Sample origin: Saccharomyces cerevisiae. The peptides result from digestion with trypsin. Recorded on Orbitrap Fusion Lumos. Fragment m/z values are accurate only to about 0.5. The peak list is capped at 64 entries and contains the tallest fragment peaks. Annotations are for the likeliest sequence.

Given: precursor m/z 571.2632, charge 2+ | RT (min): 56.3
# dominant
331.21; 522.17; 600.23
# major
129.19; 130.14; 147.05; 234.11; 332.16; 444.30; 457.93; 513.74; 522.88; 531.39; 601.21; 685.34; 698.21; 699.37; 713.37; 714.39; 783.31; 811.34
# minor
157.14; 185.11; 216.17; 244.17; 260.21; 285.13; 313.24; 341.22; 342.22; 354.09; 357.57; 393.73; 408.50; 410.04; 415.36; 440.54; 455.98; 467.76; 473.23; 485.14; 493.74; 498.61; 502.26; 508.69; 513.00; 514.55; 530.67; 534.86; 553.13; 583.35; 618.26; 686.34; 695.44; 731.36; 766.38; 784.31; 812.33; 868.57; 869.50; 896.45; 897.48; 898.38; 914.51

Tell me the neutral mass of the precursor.
M = (m/z − 1.00728) × 2 = 1140.512 Da.

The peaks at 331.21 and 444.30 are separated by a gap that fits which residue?
The gap equals 113.09 and corresponds to leucine or isoleucine (L/I), which has a residue mass of 113.08.

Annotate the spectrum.
129.19 = a1 | 147.05 = y1 | 216.17 = y2-H2O | 234.11 = y2 | 285.13 = b2 | 313.24 = y3-H2O | 331.21 = y3 | 354.09 = b3-H3PO4 | 444.30 = y4 | 485.14 = b4-H3PO4 | 522.17 = prec-H3PO4(2+) | 583.35 = b4 | 600.23 = b5-H3PO4 | 601.21 = b5-H3PO4 isotope | 698.21 = b5 | 699.37 = b5 isotope | 713.37 = b6-H3PO4 | 714.39 = b6-H3PO4 isotope | 783.31 = a6 | 811.34 = b6 | 812.33 = b6 isotope | 897.48 = b8-H3PO4

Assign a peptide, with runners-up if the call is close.
- RQS(ph)MDIPSK 99%

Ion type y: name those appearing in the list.
y1, y2, y3 and y4.

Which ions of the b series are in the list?
b2, b4, b5 and b6.

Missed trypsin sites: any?
1, located after R1.

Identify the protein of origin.
Negative regulator of RAS-cAMP pathway (MKS1, P34072), residues 516 to 524.